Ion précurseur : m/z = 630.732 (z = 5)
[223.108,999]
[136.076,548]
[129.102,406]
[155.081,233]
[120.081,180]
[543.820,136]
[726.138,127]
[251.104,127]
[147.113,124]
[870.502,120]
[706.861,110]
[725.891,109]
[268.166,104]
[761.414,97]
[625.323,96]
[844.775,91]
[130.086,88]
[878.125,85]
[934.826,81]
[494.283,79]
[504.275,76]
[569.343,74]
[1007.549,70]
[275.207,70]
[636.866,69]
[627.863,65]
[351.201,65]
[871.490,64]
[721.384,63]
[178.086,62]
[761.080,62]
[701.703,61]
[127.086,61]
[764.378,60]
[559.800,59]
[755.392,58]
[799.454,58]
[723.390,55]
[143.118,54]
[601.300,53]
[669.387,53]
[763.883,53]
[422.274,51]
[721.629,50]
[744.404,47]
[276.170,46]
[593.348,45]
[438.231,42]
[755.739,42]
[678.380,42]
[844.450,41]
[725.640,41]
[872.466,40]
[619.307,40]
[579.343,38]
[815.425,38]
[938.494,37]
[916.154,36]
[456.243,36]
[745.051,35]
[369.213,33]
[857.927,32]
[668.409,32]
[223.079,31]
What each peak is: 223.11: a(2) | 136.08: immonium Y | 129.10: y(1)-18 | 155.08: int. PG | 120.08: immonium F | 251.10: b(2) | 147.11: y(1) | 870.50: y(7) | 706.86: y(11)^2 | 268.17: int. PGL | 761.41: y(19)^3 iso1 | 625.32: y(10)^2 | 130.09: y(1)-17 | 878.13: y(22)^3 | 934.83: y(24)^3 | 504.28: y(8)^2 | 569.34: y(4) | 1007.55: y(8) | 275.21: y(2) | 761.08: y(19)^3 | 127.09: int. PG-28 | 764.38: y(12)^2 iso1 | 559.80: y(9)-17^2 | 799.45: y(6) | 723.39: y(18)^3 | 601.30: b(6)-18 | 763.88: y(12)^2 | 422.27: y(3) | 276.17: int. FK | 844.45: y(21)^3 | 619.31: b(6) | 815.43: y(20)^3 | 456.24: int. PGLTS | 369.21: int. PGLT | 857.93: y(14)^2 | 668.41: y(5)
Sequence: SYPGLTSYLVRVVSTNYNQHAMVFFKK (very strong)
Elemental formula: C146H221N37O39S | Monoisotopic mass: 3148.6168 Da | Explained intensity: 73% | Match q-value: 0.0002 | Protein: Neutrophil gelatinase-associated lipocalin (LCN2, P80188) | Location: 119-145 | Organism: Homo sapiens | Precursor neutral mass: 3148.624 Da | Order taken from the database: S1-Y2, G4-L5, V10-V13, S14-T15, N18-Q19

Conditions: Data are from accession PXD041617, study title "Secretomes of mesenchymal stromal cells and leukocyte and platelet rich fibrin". The sample was taken from Homo sapiens. Recorded for this sample: material: L-PRF conditioned medium; extract: conditioned medium, 3 kDa ultrafiltration. Peptides were generated by digestion with trypsin. Note that the data were acquired on LTQ Orbitrap Elite with HCD fragmentation.